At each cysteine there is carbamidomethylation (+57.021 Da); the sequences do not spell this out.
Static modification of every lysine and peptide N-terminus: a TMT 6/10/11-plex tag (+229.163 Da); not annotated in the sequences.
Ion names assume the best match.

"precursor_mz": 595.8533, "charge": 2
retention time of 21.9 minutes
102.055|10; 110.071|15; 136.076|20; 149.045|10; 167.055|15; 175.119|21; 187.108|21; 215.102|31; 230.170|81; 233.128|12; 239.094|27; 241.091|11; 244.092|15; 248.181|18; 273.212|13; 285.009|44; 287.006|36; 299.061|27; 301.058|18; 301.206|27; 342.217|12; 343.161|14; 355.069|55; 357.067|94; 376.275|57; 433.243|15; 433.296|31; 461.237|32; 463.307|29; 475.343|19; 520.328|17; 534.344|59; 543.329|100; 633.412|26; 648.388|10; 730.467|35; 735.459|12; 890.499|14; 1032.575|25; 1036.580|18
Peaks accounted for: cleaved tag (230.170), a1 (273.212), b1 (301.206), y1 (376.275), a2 (433.243), y2 (433.296), b2 (461.237), y4 (633.412), y5 (730.467), y6 (890.499)
Candidate peptides:
1) ACPSLGK | 0.98
Mass error: +2.2 ppm | Bonds covered: 5 of 6 | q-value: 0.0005 | Neutral mass: 1189.692 Da | Order taken from the database: S4-L5

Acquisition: The sample was taken from Oceanidesulfovibrio marinus. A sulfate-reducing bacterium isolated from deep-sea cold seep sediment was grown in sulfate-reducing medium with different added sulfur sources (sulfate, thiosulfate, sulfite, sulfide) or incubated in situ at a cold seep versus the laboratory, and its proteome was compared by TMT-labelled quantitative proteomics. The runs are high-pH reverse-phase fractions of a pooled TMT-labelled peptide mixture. Experimental condition: run type: fraction series; strain: CS1; material: cells. The peptides result from digestion with trypsin. Acquisition details: instrument Q Exactive Plus, fragmentation HCD.